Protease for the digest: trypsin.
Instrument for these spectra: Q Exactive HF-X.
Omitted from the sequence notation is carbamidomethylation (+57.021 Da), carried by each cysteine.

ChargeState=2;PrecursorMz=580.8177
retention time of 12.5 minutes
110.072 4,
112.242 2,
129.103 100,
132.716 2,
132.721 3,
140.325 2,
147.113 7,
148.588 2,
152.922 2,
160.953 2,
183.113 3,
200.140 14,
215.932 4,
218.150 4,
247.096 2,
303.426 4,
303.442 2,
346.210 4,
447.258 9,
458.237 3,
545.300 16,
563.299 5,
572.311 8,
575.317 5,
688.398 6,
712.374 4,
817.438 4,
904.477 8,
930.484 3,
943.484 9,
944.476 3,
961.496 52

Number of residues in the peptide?
The peptide has 11 residues.

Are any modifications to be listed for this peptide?
No reportable modification.

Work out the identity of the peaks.
129.103 = y1-H2O | 147.113 = y1 | 183.113 = b2-NH3 | 200.140 = b2 | 218.150 = y2 | 346.210 = y3 | 447.258 = y4 | 545.300 = y10²⁺ | 572.311 = p-NH3²⁺ | 575.317 = y5 | 688.398 = y6 | 817.438 = y7 | 904.477 = y8 | 943.484 = b9 | 944.476 = y9-NH3 | 961.496 = y9

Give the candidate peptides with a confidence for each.
AKGSELQTQAK
Confidence: very high, 99%

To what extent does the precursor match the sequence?
From the calculated m/z, 580.8171, an error of +1.0 ppm follows.

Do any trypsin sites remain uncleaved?
Missed after K2; count 1.

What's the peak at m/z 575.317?
The ion at m/z 575.317 is y5, corresponding to the last 5 residues (QTQAK), charge 1+.

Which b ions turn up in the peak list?
b2 and b9.